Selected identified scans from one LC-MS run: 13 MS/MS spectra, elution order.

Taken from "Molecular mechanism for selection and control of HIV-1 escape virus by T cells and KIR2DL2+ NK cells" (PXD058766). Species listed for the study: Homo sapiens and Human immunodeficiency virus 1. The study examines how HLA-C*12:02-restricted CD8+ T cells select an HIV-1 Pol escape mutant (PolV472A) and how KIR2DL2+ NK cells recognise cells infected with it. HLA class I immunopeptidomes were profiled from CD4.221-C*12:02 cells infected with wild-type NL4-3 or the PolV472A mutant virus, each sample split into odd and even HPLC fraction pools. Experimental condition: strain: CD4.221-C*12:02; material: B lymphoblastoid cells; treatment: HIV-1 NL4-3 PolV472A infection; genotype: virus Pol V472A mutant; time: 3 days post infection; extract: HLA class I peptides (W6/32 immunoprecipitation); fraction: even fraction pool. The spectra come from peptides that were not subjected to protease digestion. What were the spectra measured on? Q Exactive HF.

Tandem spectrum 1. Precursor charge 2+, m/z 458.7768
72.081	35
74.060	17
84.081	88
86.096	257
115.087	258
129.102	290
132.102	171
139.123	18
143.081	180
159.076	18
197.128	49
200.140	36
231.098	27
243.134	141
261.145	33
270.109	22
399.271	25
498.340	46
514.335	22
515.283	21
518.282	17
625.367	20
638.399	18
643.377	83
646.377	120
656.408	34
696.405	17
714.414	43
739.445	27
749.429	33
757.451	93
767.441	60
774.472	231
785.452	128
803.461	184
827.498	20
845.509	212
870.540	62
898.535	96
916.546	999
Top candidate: AAKKVGTEI
Certainty: very strong
Taxon: Homo sapiens
Order not shown by the fragments: G6-T7
Ion assignments:
72.081 imm. V
74.060 imm. T
84.081 imm. K-NH3
86.096 imm. L/I
115.087 a2
132.102 y1
143.081 b2
159.076 internal GT
200.140 b4²⁺
231.098 internal TE
243.134 y2-H2O
261.145 y2
399.271 b4
498.340 b5
518.282 y5
638.399 b7-H2O
646.377 y6
656.408 b7
757.451 y7-NH3
767.441 b8-H2O
774.472 y7
785.452 b8
827.498 y8-H2O
845.509 y8
916.546 precursor

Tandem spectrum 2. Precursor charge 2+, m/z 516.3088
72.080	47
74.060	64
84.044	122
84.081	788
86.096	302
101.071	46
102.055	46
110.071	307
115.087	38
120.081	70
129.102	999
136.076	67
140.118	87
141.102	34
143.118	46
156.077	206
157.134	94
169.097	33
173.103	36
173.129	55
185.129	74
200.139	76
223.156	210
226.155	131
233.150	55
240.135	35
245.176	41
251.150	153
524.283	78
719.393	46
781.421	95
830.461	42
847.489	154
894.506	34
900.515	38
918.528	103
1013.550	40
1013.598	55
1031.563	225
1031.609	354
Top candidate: LAKEKTQTL
Certainty: very strong
Taxon: Homo sapiens
Order not shown by the fragments: E4-Q7
Ion assignments:
74.060 imm. T
84.044 imm. E-H2O
84.081 imm. K-NH3
86.096 imm. L/I
101.071 imm. Q
102.055 imm. E
157.134 a2
185.129 b2
233.150 y2
719.393 y6
830.461 y7-NH3
847.489 y7
900.515 b8
918.528 y8
1031.609 precursor

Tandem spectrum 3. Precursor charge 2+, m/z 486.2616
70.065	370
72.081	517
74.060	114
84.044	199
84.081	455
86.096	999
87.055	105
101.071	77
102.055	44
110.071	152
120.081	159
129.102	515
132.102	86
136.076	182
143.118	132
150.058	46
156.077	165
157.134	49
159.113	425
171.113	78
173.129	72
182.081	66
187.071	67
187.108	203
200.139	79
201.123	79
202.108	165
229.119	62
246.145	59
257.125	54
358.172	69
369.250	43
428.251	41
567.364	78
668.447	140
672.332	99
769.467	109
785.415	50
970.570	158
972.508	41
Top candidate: SVISQVTTH
Certainty: very strong
Taxon: Homo sapiens
Order not shown by the fragments: S1-V2, S4-V6
Ion assignments:
72.081 imm. V
74.060 imm. T
84.044 imm. Q-NH3
86.096 imm. L/I
101.071 imm. Q
110.071 imm. H
156.077 y1
159.113 a2
173.129 internal IS-CO
187.108 b2
201.123 internal IS
257.125 y2
358.172 y3
428.251 internal VISQ
672.332 y6
785.415 y7

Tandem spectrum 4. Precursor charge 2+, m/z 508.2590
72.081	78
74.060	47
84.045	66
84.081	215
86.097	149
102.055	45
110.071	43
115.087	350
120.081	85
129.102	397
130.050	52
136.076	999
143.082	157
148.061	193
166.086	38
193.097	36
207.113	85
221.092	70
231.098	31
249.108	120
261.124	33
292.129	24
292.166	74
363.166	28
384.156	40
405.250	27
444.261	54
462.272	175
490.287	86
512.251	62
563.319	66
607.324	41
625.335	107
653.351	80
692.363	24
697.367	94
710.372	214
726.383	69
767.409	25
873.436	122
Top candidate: AAYGYKITE
Certainty: very strong
Taxon: Homo sapiens
Order not shown by the fragments: K6-I7
Ion assignments:
74.060 imm. T
84.045 imm. E-H2O
84.081 imm. K-NH3
86.097 imm. L/I
102.055 imm. E
115.087 a2
130.050 y1-H2O
136.076 imm. Y
143.082 b2
148.061 y1
193.097 internal YG-CO
221.092 internal YG
231.098 y2-H2O
249.108 y2
292.129 internal AYG
292.166 internal YK
363.166 b4
384.156 internal YGY
405.250 internal YKI
462.272 internal GYKI
490.287 y4
512.251 internal YGYK
653.351 y5
692.363 y6-H2O
710.372 y6
767.409 b7
873.436 y7

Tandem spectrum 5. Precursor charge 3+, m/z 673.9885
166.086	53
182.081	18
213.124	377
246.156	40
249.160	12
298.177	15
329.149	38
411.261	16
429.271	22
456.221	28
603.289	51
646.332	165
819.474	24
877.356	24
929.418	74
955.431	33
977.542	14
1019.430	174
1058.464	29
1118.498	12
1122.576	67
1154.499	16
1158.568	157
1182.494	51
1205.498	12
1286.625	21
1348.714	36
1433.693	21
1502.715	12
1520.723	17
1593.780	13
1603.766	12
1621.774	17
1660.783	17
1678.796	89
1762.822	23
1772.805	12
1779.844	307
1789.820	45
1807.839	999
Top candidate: GRDLNRSFPDQFSTGEPP
Certainty: strong
Taxon: Homo sapiens
Order not shown by the fragments: G1-D10
Ion assignments:
213.124 y2
1158.568 b10
1286.625 b11
1433.693 b12
1502.715 b13-H2O
1520.723 b13
1593.780 a14
1603.766 b14-H2O
1621.774 b14
1660.783 b15-H2O
1678.796 b15
1779.844 a16
1789.820 b16-H2O
1807.839 b16

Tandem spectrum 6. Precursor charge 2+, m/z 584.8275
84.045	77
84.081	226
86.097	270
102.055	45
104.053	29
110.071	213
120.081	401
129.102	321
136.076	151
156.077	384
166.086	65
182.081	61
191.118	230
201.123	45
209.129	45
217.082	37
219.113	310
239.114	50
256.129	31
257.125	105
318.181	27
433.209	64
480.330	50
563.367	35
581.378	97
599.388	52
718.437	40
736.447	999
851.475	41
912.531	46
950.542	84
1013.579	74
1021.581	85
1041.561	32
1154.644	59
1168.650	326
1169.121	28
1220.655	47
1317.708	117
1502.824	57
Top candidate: FAVDPRIITH
Certainty: very strong
Taxon: Homo sapiens
Order not shown by the fragments: P5-I8
Ion assignments:
86.097 imm. L/I
110.071 imm. H
120.081 imm. F
156.077 y1
191.118 a2
219.113 b2
239.114 y2-H2O
257.125 y2
318.181 b3
433.209 b4
480.330 internal PRII
581.378 internal PRIIT
718.437 y6-H2O
736.447 y6
851.475 y7
912.531 b8
950.542 y8
1013.579 b9
1021.581 y9
1168.650 precursor
Apparently also in the isolation window: DEKKFWGKYLYEIARRHP, charge 4, m/z 584.81; its peaks: y8 1041.561, y9 1154.644, y10 1317.708, y12 1502.824

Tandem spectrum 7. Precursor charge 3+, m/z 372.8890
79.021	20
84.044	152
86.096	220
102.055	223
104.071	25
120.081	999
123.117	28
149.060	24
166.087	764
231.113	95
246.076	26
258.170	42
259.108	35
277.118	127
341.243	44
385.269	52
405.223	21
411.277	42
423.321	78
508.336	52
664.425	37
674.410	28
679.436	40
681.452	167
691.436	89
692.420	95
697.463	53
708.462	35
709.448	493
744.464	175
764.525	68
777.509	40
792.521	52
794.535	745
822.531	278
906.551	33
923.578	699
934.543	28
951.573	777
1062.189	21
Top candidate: RIRVPSIEF
Certainty: strong
Taxon: Homo sapiens
Order not shown by the fragments: R1-S6
Ion assignments:
84.044 imm. E-H2O
86.096 imm. L/I
102.055 imm. E
120.081 imm. F
166.087 y1
277.118 y2-H2O
508.336 b4-NH3
681.452 a6
691.436 b6-H2O
692.420 b6-NH3
709.448 b6
794.535 a7
822.531 b7
923.578 a8
934.543 b8-NH3
951.573 b8

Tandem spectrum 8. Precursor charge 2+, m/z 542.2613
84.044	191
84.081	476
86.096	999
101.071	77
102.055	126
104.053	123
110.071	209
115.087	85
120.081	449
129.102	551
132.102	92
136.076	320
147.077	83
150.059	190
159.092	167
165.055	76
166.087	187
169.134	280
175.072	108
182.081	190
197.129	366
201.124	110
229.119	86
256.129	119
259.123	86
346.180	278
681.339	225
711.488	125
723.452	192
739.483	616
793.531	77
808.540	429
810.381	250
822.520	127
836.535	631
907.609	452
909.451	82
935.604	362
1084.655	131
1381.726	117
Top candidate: SSVEVRMEF
Certainty: very strong
Taxon: Homo sapiens
Order not shown by the fragments: V5-E8
Ion assignments:
84.044 imm. E-H2O
102.055 imm. E
104.053 imm. M
120.081 imm. F
147.077 a2
166.087 y1
175.072 b2
256.129 b3-H2O
681.339 y5
810.381 y6
909.451 y7
Apparently also in the isolation window: KIRDLLPVM, charge 2, m/z 542.83; its peaks: y1 150.059, y3 346.180, b6 739.483, b7 836.535, b8 935.604

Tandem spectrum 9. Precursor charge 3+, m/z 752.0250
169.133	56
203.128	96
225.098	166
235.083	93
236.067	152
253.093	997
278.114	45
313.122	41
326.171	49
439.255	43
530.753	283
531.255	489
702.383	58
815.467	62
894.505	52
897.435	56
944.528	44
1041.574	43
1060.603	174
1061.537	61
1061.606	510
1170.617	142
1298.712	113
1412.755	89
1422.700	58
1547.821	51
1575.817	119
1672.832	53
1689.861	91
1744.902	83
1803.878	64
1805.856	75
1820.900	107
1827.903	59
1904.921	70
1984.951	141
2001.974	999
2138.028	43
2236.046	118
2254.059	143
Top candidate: DHPVELLARDFEKNYNMY
Certainty: strong
Taxon: Homo sapiens
Order not shown by the fragments: D1-H2, E5-E12, K13-Y15, M17-Y18
Ion assignments:
225.098 a2
235.083 b2-H2O
253.093 b2
278.114 internal NY
313.122 y2
326.171 internal PVE
439.255 internal PVEL
1422.700 b12
1805.856 y14
1827.903 b15
1904.921 y15
1984.951 y16-NH3
2001.974 y16
2254.059 precursor

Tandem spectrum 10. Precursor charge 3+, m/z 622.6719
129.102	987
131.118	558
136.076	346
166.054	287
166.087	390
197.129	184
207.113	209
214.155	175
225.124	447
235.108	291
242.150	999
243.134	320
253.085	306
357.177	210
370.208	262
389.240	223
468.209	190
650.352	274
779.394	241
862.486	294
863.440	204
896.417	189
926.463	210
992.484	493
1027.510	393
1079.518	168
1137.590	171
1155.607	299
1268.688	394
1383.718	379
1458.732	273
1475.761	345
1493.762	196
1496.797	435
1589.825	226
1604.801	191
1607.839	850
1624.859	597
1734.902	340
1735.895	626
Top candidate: IQQLDLKTFEFNKEL
Certainty: very strong
Taxon: Homo sapiens
Order not shown by the fragments: I1-Q2, F11-N12, K13-E14
Ion assignments:
214.155 a2
225.124 b2-NH3
242.150 b2
243.134 y2-H2O
357.177 internal QLD
370.208 b3
389.240 y3
650.352 y5
779.394 y6
926.463 y7
1027.510 y8
1137.590 y9-H2O
1155.607 y9
1268.688 y10
1383.718 y11
1496.797 y12
1607.839 y13-NH3
1624.859 y13
1734.902 b14
1735.895 y14-NH3

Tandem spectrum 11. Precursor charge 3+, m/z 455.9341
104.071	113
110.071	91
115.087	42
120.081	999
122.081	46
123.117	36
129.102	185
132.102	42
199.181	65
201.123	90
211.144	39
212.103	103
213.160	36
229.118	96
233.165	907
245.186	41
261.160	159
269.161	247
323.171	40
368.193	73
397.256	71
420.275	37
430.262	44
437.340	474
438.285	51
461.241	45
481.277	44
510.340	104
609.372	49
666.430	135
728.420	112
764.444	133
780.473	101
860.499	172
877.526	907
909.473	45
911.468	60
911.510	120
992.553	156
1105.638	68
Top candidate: FIIDPNGVIKHL
Certainty: very strong
Taxon: Homo sapiens
Order not shown by the fragments: F1-I2, G7-V8
Ion assignments:
110.071 imm. H
120.081 imm. F
132.102 y1
201.123 internal ID-CO
212.103 internal PN
213.160 internal VI
229.118 internal ID
233.165 a2
261.160 b2
269.161 y2
368.193 internal PNGV
397.256 y3
481.277 internal PNGVI
510.340 y4
609.372 internal PNGVIK
666.430 y6
780.473 y7
860.499 y8-NH3
877.526 y8
992.553 y9
1105.638 y10

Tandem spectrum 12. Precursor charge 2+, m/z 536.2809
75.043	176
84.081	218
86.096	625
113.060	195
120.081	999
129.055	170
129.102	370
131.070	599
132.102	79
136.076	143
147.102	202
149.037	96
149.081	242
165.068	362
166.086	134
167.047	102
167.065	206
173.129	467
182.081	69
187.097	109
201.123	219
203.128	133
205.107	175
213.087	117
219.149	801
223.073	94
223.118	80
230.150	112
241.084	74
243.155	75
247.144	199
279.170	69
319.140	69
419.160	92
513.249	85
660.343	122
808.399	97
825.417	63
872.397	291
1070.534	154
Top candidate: FVADMTKIF
Certainty: strong
Taxon: Homo sapiens
Order not shown by the fragments: F1-V2, A3-K7
Ion assignments:
84.081 imm. K-NH3
86.096 imm. L/I
120.081 imm. F
166.086 y1
219.149 a2
247.144 b2
279.170 y2
419.160 internal ADMT
808.399 y7-NH3
825.417 y7

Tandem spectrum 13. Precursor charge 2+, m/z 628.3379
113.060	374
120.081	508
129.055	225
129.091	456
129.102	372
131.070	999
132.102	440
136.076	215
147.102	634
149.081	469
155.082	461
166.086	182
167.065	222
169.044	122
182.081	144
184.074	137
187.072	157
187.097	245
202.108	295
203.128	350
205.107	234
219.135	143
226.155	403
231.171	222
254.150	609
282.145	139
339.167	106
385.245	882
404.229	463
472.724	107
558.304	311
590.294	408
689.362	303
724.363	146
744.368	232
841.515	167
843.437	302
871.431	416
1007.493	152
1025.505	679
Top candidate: [Gln->pyro-Glu]-QAVGEKAGFPGVL
Certainty: very strong
Taxon: Homo sapiens
Order not shown by the fragments: Q1-V3, E5-G8, P10-G11
Ion assignments:
120.081 imm. F
132.102 y1
155.082 a2
231.171 y2
254.150 a3
282.145 b3
339.167 b4
385.245 y4
404.229 internal KAGF
724.363 b8
843.437 a9
871.431 b9
1007.493 b11-H2O
1025.505 b11